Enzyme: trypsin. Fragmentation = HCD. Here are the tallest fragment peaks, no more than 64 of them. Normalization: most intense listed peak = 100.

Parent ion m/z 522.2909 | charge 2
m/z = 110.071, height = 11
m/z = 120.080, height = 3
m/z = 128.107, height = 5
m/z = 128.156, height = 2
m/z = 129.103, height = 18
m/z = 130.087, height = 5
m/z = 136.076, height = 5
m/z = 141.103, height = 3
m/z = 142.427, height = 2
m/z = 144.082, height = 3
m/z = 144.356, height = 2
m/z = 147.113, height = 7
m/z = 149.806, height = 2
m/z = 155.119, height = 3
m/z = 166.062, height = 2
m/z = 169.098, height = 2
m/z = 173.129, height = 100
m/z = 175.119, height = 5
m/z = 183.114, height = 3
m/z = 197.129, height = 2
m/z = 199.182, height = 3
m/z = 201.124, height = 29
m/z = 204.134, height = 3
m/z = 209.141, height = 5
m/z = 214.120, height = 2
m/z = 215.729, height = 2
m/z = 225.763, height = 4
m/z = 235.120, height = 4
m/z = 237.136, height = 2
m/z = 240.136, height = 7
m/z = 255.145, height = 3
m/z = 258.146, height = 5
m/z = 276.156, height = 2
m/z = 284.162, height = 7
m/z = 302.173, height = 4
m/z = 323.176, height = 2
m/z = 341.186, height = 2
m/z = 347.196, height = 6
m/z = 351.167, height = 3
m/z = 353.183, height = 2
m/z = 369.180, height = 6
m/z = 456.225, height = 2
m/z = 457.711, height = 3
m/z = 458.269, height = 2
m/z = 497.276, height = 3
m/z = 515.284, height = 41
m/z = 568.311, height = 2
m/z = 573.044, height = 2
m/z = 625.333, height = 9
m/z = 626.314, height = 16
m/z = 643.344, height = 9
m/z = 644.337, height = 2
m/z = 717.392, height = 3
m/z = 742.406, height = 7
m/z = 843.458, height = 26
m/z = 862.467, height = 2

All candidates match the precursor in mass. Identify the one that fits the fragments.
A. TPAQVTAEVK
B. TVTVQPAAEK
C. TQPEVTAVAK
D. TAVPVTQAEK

Answer B: TVTVQPAAEK.

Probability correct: 0.99
Explained peaks: y1-H2O 129.103, y1-NH3 130.087, internal PA-CO 141.103, y1 147.113, internal PA 169.098, a2 173.129, b2-H2O 183.114, b2 201.124, internal PAA 240.136, y5^2 258.146, y2 276.156, b3-H2O 284.162, b3 302.173, y3 347.196, internal PAAE 369.180, y5-H2O 497.276, y5 515.284, y6-H2O 625.333, y6-NH3 626.314, y6 643.344, y7 742.406, y8 843.458